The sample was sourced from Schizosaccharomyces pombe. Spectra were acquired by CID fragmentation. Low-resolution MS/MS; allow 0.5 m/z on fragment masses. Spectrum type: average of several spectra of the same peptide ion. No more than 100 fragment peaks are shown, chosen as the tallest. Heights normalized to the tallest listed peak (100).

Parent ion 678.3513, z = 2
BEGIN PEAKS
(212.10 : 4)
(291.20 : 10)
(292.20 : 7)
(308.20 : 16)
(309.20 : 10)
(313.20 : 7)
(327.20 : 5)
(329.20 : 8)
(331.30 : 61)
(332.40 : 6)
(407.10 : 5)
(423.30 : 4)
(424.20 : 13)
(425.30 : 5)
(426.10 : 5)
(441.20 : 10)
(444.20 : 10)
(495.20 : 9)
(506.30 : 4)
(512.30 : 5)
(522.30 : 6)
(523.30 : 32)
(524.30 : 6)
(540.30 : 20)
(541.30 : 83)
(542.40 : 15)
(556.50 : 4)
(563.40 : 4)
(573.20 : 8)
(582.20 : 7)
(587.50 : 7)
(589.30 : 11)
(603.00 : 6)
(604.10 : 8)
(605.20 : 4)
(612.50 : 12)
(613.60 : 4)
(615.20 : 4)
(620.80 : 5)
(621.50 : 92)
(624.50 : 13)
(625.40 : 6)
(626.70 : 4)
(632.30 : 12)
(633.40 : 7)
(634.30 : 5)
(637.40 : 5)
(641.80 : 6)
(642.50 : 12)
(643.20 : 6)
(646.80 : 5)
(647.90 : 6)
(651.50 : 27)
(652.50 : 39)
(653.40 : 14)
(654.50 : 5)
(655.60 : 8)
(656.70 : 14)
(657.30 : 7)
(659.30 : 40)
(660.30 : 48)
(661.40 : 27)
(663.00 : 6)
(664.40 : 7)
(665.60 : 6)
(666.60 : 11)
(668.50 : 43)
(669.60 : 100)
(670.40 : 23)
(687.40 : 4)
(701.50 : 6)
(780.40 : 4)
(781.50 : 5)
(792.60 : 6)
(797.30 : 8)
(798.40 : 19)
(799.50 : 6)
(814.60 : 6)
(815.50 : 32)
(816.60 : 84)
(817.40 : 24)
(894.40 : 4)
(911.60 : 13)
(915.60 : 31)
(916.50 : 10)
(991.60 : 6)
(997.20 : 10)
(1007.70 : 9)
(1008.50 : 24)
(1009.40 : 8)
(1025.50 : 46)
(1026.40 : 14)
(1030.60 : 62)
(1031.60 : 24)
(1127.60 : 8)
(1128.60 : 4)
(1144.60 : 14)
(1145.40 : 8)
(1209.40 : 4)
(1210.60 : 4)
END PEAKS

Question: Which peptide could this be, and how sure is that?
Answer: NPNDVFQPLPSK 99%

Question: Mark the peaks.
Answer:
212.10 → b2
308.20 → b3-H2O
313.20 → y3-H2O
331.30 → y3
423.30 → b4-H2O
424.20 → b4-NH3
425.30 → b4-NH3 iso1
441.20 → b4
444.20 → y4
512.30 → a5
522.30 → b5-H2O
523.30 → b5-NH3
540.30 → b5
541.30 → y5
542.40 → y5 iso1
612.50 → y11-H2O^2
621.50 → y11^2
651.50 → y6-H2O
687.40 → b6
798.40 → b7-NH3 or y7-H2O
815.50 → b7
816.60 → y7
817.40 → y7 iso1
894.40 → b8-H2O
915.60 → y8
916.50 → y8 iso1
1007.70 → b9-H2O
1008.50 → b9-NH3
1009.40 → b9-NH3 iso1
1025.50 → b9
1026.40 → b9 iso1
1030.60 → y9
1031.60 → y9 iso1
1127.60 → y10-NH3
1128.60 → y10-NH3 iso1
1144.60 → y10
1145.40 → y10 iso1

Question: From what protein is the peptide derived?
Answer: Small ribosomal subunit protein mS26 (SPBC19F8.05, O60169), residues 160 to 171.

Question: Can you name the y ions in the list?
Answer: y3, y4, y5, y7, y8, y9, y10 and y11.